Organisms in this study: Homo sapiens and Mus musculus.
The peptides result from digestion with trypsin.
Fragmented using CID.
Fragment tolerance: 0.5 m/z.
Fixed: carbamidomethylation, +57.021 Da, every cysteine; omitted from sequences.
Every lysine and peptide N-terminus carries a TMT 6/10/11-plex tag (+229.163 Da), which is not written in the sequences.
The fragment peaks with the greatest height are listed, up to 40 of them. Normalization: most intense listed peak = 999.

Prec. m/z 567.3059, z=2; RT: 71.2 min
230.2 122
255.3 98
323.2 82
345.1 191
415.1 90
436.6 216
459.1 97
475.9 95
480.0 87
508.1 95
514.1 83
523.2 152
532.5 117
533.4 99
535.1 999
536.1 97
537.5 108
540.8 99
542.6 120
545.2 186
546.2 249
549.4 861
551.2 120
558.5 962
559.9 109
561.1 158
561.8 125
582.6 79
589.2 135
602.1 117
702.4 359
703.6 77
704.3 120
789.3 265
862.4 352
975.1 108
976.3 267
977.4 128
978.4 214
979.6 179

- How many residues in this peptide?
  Residues: 7.

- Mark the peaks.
  545.2 (y4) | 789.3 (y6 +ML) | 345.1 (b1 +D) | 589.2 (b3 +ML) | 702.4 (b4 +L) | 862.4 (b5 +C) | 415.1 (y3-NH3) | 558.5 (parent-H2O 2+) | 703.6 (b4 isotope)

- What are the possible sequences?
  DMLLCPR
Confidence: 95%

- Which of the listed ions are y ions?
  y4 and y6.

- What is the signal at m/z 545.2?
  The ion y4 gives the peak at m/z 545.2; it corresponds to the last 4 residues (LCPR), charge 1+.